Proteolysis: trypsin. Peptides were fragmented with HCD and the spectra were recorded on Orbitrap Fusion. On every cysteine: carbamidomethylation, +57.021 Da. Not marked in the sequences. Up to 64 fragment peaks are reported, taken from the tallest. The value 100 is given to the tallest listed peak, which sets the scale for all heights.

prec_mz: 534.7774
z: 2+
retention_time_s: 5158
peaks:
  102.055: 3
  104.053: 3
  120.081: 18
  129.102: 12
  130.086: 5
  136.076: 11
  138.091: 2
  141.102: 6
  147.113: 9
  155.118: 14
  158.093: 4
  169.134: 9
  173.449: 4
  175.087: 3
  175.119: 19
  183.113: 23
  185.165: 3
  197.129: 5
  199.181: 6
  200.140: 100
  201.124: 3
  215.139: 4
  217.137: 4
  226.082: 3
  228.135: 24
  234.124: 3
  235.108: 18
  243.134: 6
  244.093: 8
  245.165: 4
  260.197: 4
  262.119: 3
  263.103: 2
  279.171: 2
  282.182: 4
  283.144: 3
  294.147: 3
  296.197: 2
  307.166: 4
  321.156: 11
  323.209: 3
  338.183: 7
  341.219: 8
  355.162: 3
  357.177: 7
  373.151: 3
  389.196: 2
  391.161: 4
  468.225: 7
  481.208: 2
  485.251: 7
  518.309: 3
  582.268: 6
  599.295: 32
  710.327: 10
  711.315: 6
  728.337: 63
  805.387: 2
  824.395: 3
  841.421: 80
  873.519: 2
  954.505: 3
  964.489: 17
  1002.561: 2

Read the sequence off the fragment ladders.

The 2+ precursor ion, m/z 534.7774, has neutral mass 1067.540 Da.

Starting from water plus a proton (19.018), the y series reads from the C-terminus:
y1 175.119: +156.101 = R
y2 338.183: +163.064 = Y
y3 485.251: +147.068 = F
y4 599.295: +114.044 = N
y5 728.337: +129.042 = E
y6 841.421: +113.084 = L/I
y7 954.505: +113.084 = L/I
Whole peptide (MH+) minus the last y ion: 114.04 = N

Reading the b ions from the N-terminus, with a proton (1.007) as the start:
b2 228.135: +227.128 = perhaps A + R, or L/I + N, or Q + V (order unknown)
b3 341.219: +113.084 = L/I

Peptide match NLIENFYR; calc. mass 1067.540 Da. The ladders do not distinguish L from I.

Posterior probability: 0.99
Fragment annotation:
175.12: y1
338.18: y2
485.25: y3
599.30: y4
728.34: y5
841.42: y6
954.51: y7
228.14: b2
341.22: b3
158.09: y1-NH3
321.16: y2-NH3
468.23: y3-NH3
582.27: y4-NH3
710.33: y5-H2O
711.32: y5-NH3
824.40: y6-NH3
323.21: b3-H2O
200.14: a2
215.14: internal IE-CO
226.08: internal EN-H2O
234.12: internal NF-CO
243.13: internal IE
244.09: internal EN
262.12: internal NF
357.18: internal IEN
373.15: internal ENF-H2O
391.16: internal ENF
102.06: imm. E
120.08: imm. F
136.08: imm. Y